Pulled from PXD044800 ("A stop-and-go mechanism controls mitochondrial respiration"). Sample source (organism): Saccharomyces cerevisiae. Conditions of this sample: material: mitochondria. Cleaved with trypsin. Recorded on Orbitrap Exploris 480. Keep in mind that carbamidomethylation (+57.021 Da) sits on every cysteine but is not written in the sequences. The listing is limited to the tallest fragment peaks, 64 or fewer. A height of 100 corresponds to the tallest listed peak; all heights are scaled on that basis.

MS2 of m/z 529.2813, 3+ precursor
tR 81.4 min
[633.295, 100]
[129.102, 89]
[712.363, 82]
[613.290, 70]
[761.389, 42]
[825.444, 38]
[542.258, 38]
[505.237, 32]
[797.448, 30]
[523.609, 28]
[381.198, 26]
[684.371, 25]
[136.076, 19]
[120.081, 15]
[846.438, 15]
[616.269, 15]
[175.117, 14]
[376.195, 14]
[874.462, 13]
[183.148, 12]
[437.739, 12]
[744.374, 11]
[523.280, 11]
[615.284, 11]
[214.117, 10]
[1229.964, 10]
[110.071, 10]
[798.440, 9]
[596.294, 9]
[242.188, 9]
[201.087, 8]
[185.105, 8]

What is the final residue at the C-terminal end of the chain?
R (arginine).

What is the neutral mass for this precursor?
1584.822 Da, where the mass equals 3 times (m/z − 1.00728).

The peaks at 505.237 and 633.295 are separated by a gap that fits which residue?
Peak-to-peak difference 128.058; matches glutamine (Q), residue mass 128.059.

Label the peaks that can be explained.
y1: 175.117
y3: 376.195
y4: 505.237
y5: 633.295
y6: 761.389
y6^2+: 381.198
y7: 874.462
y7^2+: 437.739
b1: 185.105
b3^2+: 214.117
b4: 542.258
b5: 613.290
b6: 712.363
b7: 825.444
y5-H2O: 615.284
y5-NH3: 616.269
y6-NH3: 744.374
a6: 684.371
a7: 797.448
p-H2O^3+: 523.280
p-NH3^3+: 523.609
internal-LK: 242.188

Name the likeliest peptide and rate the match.
[Formyl]-RLEDAVLKQESNR, probability 85%

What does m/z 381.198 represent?
m/z 381.198, ion y6^2+, the last 6 residues (KQESNR), charge 2+.

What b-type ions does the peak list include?
b1, b3, b4, b5, b6 and b7.

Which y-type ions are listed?
y1, y3, y4, y5, y6 and y7.